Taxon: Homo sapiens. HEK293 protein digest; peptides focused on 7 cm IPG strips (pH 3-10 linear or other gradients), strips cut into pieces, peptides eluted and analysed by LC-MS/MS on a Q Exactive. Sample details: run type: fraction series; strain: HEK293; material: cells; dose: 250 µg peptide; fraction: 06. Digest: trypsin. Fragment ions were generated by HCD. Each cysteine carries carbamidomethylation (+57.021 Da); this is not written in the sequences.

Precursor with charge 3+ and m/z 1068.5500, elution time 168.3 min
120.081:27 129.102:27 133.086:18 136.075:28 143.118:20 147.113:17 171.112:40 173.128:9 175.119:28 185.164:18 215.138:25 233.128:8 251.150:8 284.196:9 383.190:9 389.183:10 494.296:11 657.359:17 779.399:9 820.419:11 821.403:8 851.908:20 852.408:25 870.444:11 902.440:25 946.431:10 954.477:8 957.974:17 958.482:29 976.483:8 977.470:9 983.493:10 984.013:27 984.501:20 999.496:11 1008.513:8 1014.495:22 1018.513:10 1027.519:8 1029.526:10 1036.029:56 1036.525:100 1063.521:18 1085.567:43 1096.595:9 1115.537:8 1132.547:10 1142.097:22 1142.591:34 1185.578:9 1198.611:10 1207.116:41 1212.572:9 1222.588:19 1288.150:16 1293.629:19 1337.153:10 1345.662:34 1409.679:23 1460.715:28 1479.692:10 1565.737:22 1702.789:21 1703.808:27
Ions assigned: 147.113 -> y(1) +K, 494.296 -> y(4) +SFI, 657.359 -> y(5) +Y, 820.419 -> y(6) +Y, 1014.495 -> y(8) +GH, 1222.588 -> y(10) +HA, 1293.629 -> y(11) +A, 1565.737 -> y(14) +SGQ, 1702.789 -> y(15) +H, 851.908 -> y(15) 2+, 957.974 -> y(17) 2+ +IV, 1036.029 -> y(19) 2+ +GV, 1085.567 -> y(20) 2+ +V, 1142.097 -> y(21) 2+ +L, 1288.150 -> y(23) 2+ +YE, 1345.662 -> y(24) 2+ +N(deam), 1460.715 -> y(26) 2+ +TE, 171.112 -> b(2) +VA, 284.196 -> b(3) +L, 129.102 -> y(1)-H2O, 1027.519 -> y(19)-NH3 2+, 1337.153 -> y(24)-NH3 2+, 1115.537 -> b(10)-H2O, 143.118 -> a(2), 215.138 -> int(LT), 120.081 -> imm. F, 136.075 -> imm. Y, 852.408 -> y(15) 2+ 13C, 958.482 -> y(17) 2+ 13C, 1036.525 -> y(19) 2+ 13C, 1142.591 -> y(21) 2+ 13C
Assignment: VALTEN(deam)YELVGVIVHSGQAHAGHYYSFIK
Est. probability: 45%
Alternatives: VALTENYELVGVIVHSGQAHAGHYYSFIK as its M+1 isotope, probability 45%
Protein: Ubiquitin carboxyl-terminal hydrolase 24 (USP24, Q9UPU5); Protein positions: 1948-1976; Species: Homo sapiens